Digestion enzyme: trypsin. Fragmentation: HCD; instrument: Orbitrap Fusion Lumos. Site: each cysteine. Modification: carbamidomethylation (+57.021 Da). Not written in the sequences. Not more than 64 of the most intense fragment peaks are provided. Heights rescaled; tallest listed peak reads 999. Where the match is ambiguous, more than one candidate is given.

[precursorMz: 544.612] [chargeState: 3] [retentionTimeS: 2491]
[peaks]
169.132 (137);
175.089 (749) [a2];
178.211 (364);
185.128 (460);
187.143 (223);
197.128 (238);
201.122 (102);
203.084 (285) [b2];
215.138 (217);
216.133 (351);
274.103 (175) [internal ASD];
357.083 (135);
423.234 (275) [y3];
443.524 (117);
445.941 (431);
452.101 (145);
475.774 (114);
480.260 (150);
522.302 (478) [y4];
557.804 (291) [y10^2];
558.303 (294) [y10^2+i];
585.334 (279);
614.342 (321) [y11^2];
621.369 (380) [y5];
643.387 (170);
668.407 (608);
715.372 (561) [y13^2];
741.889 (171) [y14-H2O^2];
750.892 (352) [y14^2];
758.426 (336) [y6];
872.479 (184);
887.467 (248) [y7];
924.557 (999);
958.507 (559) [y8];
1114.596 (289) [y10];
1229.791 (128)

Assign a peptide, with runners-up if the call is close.
1. MASDLGVAEHVVFTR 0.99

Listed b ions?
b2.